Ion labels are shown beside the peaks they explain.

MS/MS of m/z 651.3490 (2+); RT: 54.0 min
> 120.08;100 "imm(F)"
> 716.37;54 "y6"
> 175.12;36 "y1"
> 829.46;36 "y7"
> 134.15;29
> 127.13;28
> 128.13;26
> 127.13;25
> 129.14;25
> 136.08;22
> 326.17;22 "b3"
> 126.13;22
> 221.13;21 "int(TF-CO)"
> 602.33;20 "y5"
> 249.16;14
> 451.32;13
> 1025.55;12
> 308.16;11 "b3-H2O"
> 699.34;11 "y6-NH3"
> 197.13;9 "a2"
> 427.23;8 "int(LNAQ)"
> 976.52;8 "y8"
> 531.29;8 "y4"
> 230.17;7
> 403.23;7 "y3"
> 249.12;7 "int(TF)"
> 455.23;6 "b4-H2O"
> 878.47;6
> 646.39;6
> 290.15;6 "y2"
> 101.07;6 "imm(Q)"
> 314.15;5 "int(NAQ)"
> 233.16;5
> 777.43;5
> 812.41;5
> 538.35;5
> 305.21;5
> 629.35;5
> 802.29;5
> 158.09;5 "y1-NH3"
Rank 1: Q(-nh3)ITFLNAQIDR
Certainty: 0.70
Observed mass: 1300.683 Da

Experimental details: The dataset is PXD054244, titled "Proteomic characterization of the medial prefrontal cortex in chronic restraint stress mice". Organism of origin: Mus musculus. Chronic restraint stress was used to model depression in mice, and proteins of the medial prefrontal cortex were compared between stressed and control mice by TMT-labelled quantitative proteomics. Differential proteins were analysed for functional enrichment, pointing to synaptic function, autophagy and Wnt2b/beta-catenin signalling. Recorded for this sample: material: medial prefrontal cortex. Digestion: trypsin. Spectrometer: Orbitrap Fusion Lumos.